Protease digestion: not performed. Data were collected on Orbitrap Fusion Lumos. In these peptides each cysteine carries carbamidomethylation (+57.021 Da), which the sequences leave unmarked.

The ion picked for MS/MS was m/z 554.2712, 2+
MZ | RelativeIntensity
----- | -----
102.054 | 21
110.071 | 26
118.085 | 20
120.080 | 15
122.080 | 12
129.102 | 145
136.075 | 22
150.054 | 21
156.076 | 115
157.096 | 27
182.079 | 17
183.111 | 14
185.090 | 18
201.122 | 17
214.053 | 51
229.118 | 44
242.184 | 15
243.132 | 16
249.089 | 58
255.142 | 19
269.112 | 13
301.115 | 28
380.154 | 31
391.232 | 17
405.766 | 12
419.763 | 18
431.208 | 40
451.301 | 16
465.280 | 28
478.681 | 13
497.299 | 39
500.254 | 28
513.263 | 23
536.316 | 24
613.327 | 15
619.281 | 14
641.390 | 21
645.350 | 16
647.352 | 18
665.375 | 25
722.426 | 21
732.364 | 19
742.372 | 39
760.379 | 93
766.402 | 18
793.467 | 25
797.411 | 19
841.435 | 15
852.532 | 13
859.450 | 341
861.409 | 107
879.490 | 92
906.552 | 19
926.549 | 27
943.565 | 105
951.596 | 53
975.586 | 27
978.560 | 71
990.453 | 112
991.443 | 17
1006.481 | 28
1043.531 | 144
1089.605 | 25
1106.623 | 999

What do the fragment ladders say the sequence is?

A precursor at m/z 554.2712 with charge 2+ means a neutral mass of 1106.528 Da.

Reading from the C-terminal end, the y series starts at water plus a proton (19.018):
y1 118.085: +99.067 = V
y 645.350: +527.265 = a gap of unknown composition
y 760.379: +115.029 = D
y 859.450: +99.071 = V
y 1006.481: +147.031 = M(+15.99)
From the last y ion to the whole peptide (MH+): 101.05 = T

b ladder (N-terminus first), start = proton (1.007):
b2 249.089: +248.082 = a gap, perhaps M(+15.99) + T
b 619.281: +370.192 = a gap of unknown composition
b 732.364: +113.083 = L/I
b 861.409: +129.045 = E
b 990.453: +129.044 = E
What remains between the final b ion and the whole peptide (MH+, less water)? 99.07 = V

Given the precursor mass, the b ion at 619.281 and the y ion at 645.350 break bonds that are 156.09 apart: R

Result: TM[Oxidation]VDRIEEV, 1106.528 Da (calculated). Caveat: nothing in these steps tells L from I.

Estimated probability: 0.99
Peaks accounted for:
ion	m/z
y7	859.450
b8	990.453
b7	861.409
y6	760.379
b2	249.089
y2-H2O	229.118
b7++	431.208
y6-H2O	742.372
y8	1006.481
Imm-E	102.054
y1	118.085
b7-CH4SO	797.411
b6	732.364
b2-CH4SO	185.090
y5	645.350
y7-H2O	841.435
b5	619.281